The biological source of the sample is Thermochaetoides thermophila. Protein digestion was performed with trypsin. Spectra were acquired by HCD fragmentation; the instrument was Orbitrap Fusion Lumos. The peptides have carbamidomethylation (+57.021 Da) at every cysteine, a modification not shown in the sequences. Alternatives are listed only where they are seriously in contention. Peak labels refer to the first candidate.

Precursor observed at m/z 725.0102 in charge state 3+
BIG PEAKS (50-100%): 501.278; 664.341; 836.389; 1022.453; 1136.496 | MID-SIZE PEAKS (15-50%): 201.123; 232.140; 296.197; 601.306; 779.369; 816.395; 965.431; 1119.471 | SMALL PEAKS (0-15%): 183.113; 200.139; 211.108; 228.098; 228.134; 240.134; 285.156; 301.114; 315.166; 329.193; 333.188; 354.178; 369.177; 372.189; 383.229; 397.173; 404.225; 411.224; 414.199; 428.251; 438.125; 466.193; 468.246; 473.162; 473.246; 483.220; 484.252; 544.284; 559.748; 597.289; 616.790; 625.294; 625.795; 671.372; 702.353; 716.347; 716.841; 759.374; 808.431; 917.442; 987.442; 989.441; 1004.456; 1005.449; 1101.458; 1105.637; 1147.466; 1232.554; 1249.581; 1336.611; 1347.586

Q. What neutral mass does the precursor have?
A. (m/z − 1.00728) × 3 = 2172.009 Da.

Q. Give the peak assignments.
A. 232.140 y2 +GR, 329.193 y3 +P, 473.246 y5 +GS, 544.284 y6 +A, 601.306 y7 +G, 702.353 y8 +T, 759.374 y9 +G, 816.395 y10 +G, 917.442 y11 +T, 201.123 b2 +LS, 987.442 y12-NH3, 183.113 b2-H2O

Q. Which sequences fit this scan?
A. LSSDEKFGFGTSTGGTGAGSPGR - 0.99
Likely interfering peptide: LSINGEGDYPATGR, 2+, precursor 725.35. Ions: 333.188 y3, 404.225 y4, 428.251 b4, 501.278 y5, 664.341 y6, 779.369 y7, 836.389 y8, 965.431 y9, 1022.453 y10, 1136.496 y11, 1249.581 y12, 1336.611 y13